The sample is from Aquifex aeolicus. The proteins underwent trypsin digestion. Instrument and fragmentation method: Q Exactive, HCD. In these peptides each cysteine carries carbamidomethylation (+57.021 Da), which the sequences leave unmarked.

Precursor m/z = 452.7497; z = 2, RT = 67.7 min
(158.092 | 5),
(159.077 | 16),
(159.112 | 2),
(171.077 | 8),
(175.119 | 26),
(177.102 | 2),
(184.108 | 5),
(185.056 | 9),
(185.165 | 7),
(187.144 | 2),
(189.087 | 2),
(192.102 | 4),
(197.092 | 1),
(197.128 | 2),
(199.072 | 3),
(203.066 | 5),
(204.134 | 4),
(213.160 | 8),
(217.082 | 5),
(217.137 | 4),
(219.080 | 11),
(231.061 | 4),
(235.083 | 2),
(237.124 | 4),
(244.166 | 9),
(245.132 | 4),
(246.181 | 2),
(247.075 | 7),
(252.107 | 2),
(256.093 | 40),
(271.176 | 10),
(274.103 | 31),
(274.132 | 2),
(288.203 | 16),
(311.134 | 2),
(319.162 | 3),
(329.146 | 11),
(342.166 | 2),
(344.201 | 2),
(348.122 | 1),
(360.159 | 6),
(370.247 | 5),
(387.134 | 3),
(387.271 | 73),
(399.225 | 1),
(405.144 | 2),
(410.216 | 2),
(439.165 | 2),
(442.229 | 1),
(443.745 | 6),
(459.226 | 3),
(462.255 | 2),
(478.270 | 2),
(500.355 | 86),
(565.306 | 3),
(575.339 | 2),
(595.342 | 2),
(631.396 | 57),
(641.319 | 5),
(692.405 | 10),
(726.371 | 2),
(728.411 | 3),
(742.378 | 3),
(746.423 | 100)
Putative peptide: GTDMIVIR
Conf.: very strong, 99%
Chemical formula: C38H69N11O12S
Theoretical neutral mass: 903.4848 Da
Error: +0.1 ppm
Share of listed intensity explained: 82%
Bonds covered: 6 of 7
Protein: 3-isopropylmalate dehydrogenase (leuB, O66607)
Position in protein: 128-135
Precursor neutral mass: 903.485 Da
Order taken from the database: G1-T2
Labelled peaks: 175.12 -> y1, 288.20 -> y2, 387.27 -> y3, 500.36 -> y4, 631.40 -> y5, 746.42 -> y6, 159.08 -> b2, 274.10 -> b3, 405.14 -> b4, 158.09 -> y1-17, 271.18 -> y2-17, 370.25 -> y3-17, 728.41 -> y6-18, 256.09 -> b3-18, 387.13 -> b4-18, 443.75 -> parent-18^2, 185.17 -> internal IV-28, 189.09 -> internal TD-28, 199.07 -> internal TD-18, 213.16 -> internal IV, 217.08 -> internal TD, 217.14 -> internal MI-28, 219.08 -> internal DM-28, 245.13 -> internal MI, 247.08 -> internal DM, 344.20 -> internal MIV, 348.12 -> internal TDM, 360.16 -> internal DMI, 459.23 -> internal DMIV